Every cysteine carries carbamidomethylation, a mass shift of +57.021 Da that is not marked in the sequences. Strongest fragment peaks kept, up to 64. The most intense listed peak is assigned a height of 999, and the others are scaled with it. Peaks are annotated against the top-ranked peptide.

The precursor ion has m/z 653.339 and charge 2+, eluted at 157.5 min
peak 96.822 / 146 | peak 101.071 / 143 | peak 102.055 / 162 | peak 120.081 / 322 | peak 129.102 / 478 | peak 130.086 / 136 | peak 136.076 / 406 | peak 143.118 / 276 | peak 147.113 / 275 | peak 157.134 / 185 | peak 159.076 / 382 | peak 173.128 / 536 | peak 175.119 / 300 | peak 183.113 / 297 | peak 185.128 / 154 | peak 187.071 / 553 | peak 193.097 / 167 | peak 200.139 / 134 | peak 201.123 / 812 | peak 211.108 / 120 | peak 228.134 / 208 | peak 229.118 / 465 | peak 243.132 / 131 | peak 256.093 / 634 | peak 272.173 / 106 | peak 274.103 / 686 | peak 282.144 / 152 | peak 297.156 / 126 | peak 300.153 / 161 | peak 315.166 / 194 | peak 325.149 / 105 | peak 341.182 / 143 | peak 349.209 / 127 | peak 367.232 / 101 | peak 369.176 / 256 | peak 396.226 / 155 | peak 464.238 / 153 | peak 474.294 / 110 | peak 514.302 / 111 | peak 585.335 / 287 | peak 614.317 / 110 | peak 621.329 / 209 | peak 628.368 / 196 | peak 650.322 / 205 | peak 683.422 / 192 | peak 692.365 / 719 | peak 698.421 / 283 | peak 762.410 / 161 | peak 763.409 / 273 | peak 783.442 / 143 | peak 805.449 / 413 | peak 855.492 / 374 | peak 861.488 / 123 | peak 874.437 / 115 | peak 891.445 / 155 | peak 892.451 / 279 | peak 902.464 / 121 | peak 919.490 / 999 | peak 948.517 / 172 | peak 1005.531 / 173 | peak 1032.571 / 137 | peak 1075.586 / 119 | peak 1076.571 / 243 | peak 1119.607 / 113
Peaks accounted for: 147.113: y1, 474.294: y4, 621.329: y5, 692.365: y6, 805.449: y7, 919.490: y8, 1032.571: y9, 1119.607: y10, 187.071: b2, 274.103: b3, 614.317: b6, 129.102: y1-H2O, 130.086: y1-NH3, 628.368: y6-CH4SO, 855.492: y8-CH4SO, 902.464: y8-NH3, 256.093: b3-H2O, 369.176: b4-H2O, 159.076: a2, 297.156: int(SIN-H2O), 315.166: int(SIN)
Peptide call: DASINLAM(+15.99)DLVK (prob. 0.99)
PTMs: oxidation on M8 | Theoretical neutral mass: 1304.6646 Da | Share of listed intensity explained: 44% | Neutral mass: 1304.663 Da

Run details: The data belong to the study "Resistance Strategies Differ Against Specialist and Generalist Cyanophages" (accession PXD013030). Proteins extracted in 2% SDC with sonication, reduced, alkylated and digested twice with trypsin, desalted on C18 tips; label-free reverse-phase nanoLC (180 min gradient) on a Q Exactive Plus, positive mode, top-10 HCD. Recorded for this sample: organism: Synechococcus; treatment: cyanophage infection. Digestion of the proteins employed trypsin. Ion dissociation was performed by HCD.